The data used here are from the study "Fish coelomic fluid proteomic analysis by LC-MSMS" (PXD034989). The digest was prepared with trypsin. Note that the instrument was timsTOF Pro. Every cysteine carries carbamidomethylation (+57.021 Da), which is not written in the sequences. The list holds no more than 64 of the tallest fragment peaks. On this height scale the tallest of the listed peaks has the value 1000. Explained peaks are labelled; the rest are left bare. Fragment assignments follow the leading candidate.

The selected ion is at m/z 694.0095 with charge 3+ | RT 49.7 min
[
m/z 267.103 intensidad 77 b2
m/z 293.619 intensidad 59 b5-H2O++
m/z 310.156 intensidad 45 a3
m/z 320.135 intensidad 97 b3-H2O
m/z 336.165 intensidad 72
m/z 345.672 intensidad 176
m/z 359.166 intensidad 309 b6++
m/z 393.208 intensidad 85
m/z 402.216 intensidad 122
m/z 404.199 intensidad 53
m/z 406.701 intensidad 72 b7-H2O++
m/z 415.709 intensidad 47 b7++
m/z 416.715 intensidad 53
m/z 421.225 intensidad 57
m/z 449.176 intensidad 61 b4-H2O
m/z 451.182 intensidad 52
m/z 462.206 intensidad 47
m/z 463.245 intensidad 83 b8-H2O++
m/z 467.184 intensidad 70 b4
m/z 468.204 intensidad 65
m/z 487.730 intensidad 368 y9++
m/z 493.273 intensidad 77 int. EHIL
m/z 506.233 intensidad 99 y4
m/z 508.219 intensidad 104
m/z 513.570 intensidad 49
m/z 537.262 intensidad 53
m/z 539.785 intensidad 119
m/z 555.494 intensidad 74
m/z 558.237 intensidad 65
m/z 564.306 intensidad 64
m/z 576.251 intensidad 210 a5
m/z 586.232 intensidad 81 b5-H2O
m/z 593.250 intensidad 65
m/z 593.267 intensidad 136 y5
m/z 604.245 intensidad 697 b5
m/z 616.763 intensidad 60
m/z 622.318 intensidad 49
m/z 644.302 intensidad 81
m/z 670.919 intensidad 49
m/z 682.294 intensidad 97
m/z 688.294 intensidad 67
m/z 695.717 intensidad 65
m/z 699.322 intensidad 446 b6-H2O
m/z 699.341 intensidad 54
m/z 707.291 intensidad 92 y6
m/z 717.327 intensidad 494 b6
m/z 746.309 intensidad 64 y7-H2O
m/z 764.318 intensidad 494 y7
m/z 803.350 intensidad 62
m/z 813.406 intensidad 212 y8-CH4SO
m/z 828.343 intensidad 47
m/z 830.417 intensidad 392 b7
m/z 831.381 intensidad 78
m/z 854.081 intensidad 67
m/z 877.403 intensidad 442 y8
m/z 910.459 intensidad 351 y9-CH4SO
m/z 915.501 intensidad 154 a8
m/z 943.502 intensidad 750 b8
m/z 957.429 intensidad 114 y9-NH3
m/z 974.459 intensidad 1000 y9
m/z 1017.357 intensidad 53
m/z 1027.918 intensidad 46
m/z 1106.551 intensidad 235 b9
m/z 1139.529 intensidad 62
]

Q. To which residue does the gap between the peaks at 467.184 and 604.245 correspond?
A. The gap comes to 137.061. The residue that fits is histidine (H), residue mass 137.059.

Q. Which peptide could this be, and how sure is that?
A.
* EHAEHILLYPLGNSPM[+15.9949]DK: 0.99

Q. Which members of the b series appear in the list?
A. b2, b4, b5, b6, b7, b8 and b9.

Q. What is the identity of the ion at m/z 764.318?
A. m/z 764.318 is due to y7, that is, the last 7 residues (GNSPMDK), charge 1+.

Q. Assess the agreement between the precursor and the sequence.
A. The theoretical value, m/z 694.0105, yields a relative error of -1.4 ppm.